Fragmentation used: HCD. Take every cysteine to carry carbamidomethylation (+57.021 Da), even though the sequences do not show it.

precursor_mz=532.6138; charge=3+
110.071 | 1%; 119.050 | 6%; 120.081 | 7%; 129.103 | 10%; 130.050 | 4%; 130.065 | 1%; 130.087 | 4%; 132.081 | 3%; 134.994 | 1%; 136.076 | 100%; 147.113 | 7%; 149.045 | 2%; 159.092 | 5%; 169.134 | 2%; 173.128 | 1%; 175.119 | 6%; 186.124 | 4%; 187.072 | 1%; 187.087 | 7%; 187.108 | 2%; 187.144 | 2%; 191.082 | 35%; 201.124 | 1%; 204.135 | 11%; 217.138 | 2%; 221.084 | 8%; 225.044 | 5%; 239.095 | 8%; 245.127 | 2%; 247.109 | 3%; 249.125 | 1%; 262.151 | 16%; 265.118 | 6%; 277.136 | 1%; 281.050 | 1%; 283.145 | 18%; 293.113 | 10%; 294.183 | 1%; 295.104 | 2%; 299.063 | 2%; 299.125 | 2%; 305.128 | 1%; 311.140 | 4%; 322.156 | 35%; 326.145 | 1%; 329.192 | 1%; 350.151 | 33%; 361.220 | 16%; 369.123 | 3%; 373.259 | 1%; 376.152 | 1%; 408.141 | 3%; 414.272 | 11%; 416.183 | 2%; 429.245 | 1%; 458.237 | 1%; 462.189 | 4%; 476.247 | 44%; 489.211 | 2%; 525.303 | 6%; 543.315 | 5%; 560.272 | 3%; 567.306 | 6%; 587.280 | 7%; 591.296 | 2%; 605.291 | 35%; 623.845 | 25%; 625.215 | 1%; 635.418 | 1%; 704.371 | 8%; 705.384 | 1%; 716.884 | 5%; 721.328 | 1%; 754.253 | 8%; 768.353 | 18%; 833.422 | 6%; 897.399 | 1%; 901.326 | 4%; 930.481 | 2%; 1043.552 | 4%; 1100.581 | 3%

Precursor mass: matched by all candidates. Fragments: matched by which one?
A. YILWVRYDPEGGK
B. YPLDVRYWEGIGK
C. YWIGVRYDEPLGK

C
The number of matched b and y ions is 3 for A, 3 for B and 8 for C.

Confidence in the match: very strong, 99%
Peak labels: {"129.10": "y1-H2O", "130.09": "y1-NH3", "136.08": "Imm-Y", "147.11": "y1", "159.09": "Imm-W", "186.12": "y2-H2O", "187.11": "y2-NH3", "204.14": "y2", "322.16": "a2", "350.15": "b2", "408.14": "internal YDE", "414.27": "y4", "525.30": "y5-H2O", "543.32": "y5", "567.31": "y10++", "623.85": "y11++", "716.88": "y12++"}